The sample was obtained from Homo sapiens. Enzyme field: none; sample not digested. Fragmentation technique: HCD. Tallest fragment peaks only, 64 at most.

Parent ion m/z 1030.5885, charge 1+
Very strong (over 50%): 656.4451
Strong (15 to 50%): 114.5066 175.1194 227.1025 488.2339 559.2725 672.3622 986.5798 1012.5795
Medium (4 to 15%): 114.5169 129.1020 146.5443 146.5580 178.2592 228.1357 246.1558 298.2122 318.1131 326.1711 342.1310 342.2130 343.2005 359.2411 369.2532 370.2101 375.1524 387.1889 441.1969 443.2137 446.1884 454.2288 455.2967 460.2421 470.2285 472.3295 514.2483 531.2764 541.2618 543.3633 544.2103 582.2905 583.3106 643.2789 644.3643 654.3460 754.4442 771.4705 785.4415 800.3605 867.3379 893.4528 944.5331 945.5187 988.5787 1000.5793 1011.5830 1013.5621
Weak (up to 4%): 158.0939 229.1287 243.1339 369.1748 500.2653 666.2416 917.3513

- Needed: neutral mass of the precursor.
  First m/z − 1.00728, then × 1: 1029.581 Da.

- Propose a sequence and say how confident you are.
  ATSDLAIIAR
How sure: confident

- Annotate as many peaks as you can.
  y6 656.4451 | p-H2O 1012.5795 | b6 559.2725 | y1 175.1194 | b7 672.3622 | b5 488.2339 | b6-H2O 541.2618 | p-NH3 1013.5621 | b7-H2O 654.3460 | b4 375.1524 | int. SDLA 387.1889 | b5-H2O 470.2285 | a7 644.3643 | int. LAI 298.2122 | y3 359.2411 | y2 246.1558 | y5 543.3633 | y7 771.4705 | b8 785.4415 | int. AIIA 369.2532 | a6 531.2764 | y7-NH3 754.4442 | a5 460.2421 | y4 472.3295

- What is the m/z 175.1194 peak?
  The signal at m/z 175.1194 is annotated y1: the last residue (R), charge 1+.

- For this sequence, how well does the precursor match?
  Referenced to the computed m/z of 1030.5891, the error is -0.6 ppm.

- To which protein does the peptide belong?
  Pre-mRNA-splicing factor ATP-dependent RNA helicase PRP16 (DHX38, Q92620), residues 436 to 445.

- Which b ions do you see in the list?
  b4, b5, b6, b7 and b8.